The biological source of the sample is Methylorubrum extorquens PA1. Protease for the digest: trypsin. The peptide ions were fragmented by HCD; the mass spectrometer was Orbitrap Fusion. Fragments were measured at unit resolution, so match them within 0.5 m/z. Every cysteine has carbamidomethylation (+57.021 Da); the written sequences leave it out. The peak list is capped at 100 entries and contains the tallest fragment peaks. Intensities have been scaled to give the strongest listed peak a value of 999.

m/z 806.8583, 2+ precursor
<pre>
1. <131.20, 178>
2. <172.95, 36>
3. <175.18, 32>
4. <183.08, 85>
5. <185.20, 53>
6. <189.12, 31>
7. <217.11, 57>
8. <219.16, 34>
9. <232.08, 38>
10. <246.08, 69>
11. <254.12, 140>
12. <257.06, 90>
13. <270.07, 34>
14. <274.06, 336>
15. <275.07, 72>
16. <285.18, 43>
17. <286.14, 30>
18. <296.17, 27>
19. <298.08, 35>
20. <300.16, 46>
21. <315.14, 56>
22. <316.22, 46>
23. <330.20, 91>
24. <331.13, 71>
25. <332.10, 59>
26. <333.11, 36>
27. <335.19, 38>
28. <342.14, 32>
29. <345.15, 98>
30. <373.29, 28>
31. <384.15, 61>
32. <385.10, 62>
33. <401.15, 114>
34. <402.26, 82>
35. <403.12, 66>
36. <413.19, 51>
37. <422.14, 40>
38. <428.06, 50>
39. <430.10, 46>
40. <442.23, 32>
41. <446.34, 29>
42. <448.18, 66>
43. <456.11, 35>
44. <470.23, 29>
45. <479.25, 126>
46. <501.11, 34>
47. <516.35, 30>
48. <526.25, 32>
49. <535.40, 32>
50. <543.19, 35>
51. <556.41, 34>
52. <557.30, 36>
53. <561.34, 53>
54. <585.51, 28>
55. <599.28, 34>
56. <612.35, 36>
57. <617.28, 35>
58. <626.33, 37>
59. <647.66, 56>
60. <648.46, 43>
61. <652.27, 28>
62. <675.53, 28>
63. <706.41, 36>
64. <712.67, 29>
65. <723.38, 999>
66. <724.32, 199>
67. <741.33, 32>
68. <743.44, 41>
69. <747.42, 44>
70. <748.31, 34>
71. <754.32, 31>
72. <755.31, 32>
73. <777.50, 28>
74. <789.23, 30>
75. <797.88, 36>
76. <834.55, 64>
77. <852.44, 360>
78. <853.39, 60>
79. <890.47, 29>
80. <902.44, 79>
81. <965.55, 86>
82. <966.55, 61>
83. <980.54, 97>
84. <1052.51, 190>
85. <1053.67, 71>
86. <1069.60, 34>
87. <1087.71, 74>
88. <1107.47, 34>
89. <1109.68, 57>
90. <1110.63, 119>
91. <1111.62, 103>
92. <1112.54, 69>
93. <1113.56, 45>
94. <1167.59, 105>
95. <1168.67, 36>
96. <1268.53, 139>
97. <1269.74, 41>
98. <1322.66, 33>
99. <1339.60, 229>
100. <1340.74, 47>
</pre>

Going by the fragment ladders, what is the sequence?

At charge 2+, a precursor m/z of 806.8583 gives a neutral mass of 1611.702 Da.

y ladder (C-terminus first), start = water + proton (19.018):
y1 175.18: +156.16 = R
y2 335.19: +160.01 = C(+57.02)
y3 422.14: +86.95 = S
y4 479.25: +57.11 = G
y5 626.33: +147.08 = F
y6 723.38: +97.05 = P
y7 852.44: +129.06 = E
y8 965.55: +113.11 = L/I
y9 1052.51: +86.96 = S
y10 1167.59: +115.08 = D
y11 1268.53: +100.94 = T
y12 1339.60: +71.07 = A
The last y ion falls 273.11 short of MH+, which corresponds to tentatively C(+57.02) + L/I, or S + W, order unknown

The b ions, taken from the N-terminus, build up from a proton (1.007):
b2 274.06: +273.05 = tentatively C(+57.02) + L/I, or S + W, order unknown
b3 345.15: +71.09 = A
b4 446.34: +101.19 = T
b5 561.34: +115.00 = D
b(n) 890.47: +329.13 = a gap, left open

Together the steps give (273.05 Da)ATDSLEPFGSCR, with each open stretch written as its mass. Mass does not tell L from I, so L stands for either.

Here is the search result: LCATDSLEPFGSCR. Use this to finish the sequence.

The gap of 273.05 is LC[Carbamidomethyl], calculated 273.115.
Calculated mass 1611.702 Da; observed 1611.702 Da.

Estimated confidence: 99%
Labelled peaks:
y1	175.18
y2	335.19
y3	422.14
y4	479.25
y5	626.33
y6	723.38
y7	852.44
y8	965.55
y9	1052.51
y10	1167.59
y11	1268.53
y12	1339.60
b2	274.06
b3	345.15
b4	446.34
b5	561.34
b8	890.47
y6-NH3	706.41
y12-NH3	1322.66
b5-H2O	543.19
b7-H2O	743.44
a2	246.08
y6 iso1	724.32
y7 iso1	853.39
y8 iso1	966.55
y9 iso1	1053.67
y10 iso1	1168.67
y12 iso1	1340.74